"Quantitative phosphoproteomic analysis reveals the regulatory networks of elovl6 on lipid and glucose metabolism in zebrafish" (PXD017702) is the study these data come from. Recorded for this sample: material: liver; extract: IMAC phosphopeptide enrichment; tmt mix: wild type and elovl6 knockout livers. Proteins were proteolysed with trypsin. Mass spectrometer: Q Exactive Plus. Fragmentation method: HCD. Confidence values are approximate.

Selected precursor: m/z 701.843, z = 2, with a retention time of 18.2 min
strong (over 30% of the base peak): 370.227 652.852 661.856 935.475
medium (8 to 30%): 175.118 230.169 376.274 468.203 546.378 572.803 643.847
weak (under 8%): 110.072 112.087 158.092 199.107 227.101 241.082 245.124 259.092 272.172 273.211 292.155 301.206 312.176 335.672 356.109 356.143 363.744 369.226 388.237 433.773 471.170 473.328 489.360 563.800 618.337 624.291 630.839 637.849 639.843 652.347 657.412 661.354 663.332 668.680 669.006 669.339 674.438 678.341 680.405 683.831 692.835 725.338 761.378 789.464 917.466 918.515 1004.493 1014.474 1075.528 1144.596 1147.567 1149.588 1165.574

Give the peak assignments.
112.087 [immonium R-NH3] | 158.092 [y1-NH3] | 175.118 [y1] | 230.169 [intact tag] | 245.124 [y2-NH3] | 273.211 [a1] | 301.206 [b1] | 370.227 [b2-H3PO4] | 468.203 [b2] | 624.291 [y6] | 652.852 [prec-H3PO4^2] | 678.341 [b4] | 692.835 [prec-H2O^2] | 725.338 [y7] | 761.378 [b5-H2O] | 917.466 [y9-H2O] | 935.475 [y9] | 1004.493 [y10-H3PO4]

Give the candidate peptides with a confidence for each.
[TMT6plex]-AS[Phospho]PITSSSTSR
ID confidence: near certain, 99%

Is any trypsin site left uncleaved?
No missed cleavages.

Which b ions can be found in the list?
b1, b2 and b4.